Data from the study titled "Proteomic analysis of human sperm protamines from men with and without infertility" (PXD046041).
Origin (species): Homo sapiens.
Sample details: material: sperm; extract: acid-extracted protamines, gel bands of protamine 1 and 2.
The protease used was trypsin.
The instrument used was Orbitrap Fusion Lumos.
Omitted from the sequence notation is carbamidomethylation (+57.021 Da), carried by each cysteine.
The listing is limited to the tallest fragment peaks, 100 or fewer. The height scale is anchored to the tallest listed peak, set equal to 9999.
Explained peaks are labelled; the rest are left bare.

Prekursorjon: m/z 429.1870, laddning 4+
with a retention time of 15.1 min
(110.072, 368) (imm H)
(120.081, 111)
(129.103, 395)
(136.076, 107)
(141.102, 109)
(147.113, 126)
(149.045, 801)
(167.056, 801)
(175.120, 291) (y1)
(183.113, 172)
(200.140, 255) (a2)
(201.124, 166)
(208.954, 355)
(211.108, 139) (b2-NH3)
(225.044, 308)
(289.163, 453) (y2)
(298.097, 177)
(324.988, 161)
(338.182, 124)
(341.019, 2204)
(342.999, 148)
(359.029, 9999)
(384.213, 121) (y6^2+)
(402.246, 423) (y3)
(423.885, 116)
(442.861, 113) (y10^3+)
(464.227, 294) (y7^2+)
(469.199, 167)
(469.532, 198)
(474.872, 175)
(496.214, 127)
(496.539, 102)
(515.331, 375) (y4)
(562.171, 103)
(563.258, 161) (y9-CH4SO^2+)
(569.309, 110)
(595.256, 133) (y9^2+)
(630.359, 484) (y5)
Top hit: NLCHM[Oxidation]DCHDLLNR, probability 0.99
Elemental formula: C67H108N24O23S3 | Explained intensity: 17% | Species: Homo sapiens | Order taken from the database: N1-C3, M5-D6